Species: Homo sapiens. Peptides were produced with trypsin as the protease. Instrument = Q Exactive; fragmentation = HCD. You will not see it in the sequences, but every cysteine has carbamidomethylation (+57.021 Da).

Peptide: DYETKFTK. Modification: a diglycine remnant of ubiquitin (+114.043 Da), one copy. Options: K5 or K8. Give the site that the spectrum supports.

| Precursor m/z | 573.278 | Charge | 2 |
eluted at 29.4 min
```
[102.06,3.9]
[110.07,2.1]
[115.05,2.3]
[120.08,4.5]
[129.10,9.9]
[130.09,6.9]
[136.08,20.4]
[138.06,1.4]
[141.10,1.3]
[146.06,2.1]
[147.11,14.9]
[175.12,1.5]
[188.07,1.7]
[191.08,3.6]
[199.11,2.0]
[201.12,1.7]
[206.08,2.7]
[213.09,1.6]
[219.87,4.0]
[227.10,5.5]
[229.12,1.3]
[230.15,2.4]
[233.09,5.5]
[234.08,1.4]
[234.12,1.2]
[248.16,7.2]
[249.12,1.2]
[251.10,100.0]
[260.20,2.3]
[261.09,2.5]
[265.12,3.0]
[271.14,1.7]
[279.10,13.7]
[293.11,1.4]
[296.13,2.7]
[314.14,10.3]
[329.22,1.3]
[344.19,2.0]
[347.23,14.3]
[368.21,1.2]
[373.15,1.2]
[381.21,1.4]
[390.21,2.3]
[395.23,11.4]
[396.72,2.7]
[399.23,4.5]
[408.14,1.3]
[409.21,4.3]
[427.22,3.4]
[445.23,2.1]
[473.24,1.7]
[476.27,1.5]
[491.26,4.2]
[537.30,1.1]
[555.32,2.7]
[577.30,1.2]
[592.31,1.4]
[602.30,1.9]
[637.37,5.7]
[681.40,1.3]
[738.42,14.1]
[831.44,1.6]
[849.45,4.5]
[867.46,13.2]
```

K5, not K8, is consistent with y(1) at 147.11, y(2) at 248.16 and y(3) at 395.23. DYETK[GG]FTK, modified at K5.

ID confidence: 99%
Assignments: y(1) +K = 147.11, y(2) +T = 248.16, y(3) +F = 395.23, y(4) +K[GG] = 637.37, y(5) +T = 738.42, y(6) +E = 867.46, b(2) +DY = 279.10, b(3) +E = 408.14, y(1)-H2O = 129.10, y(1)-NH3 = 130.09, y(2)-H2O = 230.15, y(6)-H2O = 849.45, b(2)-H2O = 261.09, a(2) = 251.10, int. FT = 249.12, int. YE-CO = 265.12, int. YE = 293.11, int. TK[GG] = 344.19, int. K[GG]F = 390.21, int. TK[GG]F = 491.26, int. TK[GG]FT = 592.31, imm E = 102.06, imm F = 120.08, imm Y = 136.08